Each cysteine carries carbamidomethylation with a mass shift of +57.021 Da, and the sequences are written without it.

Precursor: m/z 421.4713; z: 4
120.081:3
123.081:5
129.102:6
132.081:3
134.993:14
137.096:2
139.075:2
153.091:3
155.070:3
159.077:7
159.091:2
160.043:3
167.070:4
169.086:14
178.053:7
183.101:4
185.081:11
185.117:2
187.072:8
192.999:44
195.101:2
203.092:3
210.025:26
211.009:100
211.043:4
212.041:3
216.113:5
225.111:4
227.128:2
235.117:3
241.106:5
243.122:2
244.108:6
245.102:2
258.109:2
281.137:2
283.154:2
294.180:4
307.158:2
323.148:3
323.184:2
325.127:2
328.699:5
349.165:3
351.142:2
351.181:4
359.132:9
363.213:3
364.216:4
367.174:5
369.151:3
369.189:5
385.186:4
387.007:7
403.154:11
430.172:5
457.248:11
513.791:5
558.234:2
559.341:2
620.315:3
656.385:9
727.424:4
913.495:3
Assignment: GWDAQVLGEAPHKFK
Estimated probability: 0.99
Modified residues: none
Formula: C78H115N21O21
Calculated monoisotopic mass: 1681.8576 Da
Bond coverage: 10 of 14
Measured neutral mass: 1681.856 Da
Fragment annotation: 294.18 is y2, 559.34 is y4, 656.39 is y5, 328.70 is y5^2+, 727.42 is y6, 364.22 is y6^2+, 913.50 is y8, 457.25 is y8^2+, 513.79 is y9^2+, 244.11 is b2, 359.13 is b3, 430.17 is b4, 558.23 is b5, 129.10 is y1-H2O, 216.11 is a2, 120.08 is F immonium, 159.09 is W immonium

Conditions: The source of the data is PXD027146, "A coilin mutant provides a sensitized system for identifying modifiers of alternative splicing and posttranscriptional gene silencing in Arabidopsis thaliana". The sample was sourced from Arabidopsis thaliana. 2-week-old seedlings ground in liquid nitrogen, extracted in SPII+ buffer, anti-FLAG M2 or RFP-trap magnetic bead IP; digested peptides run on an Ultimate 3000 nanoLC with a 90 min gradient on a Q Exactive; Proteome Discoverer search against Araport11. Digest: trypsin. Setup: Q Exactive, HCD.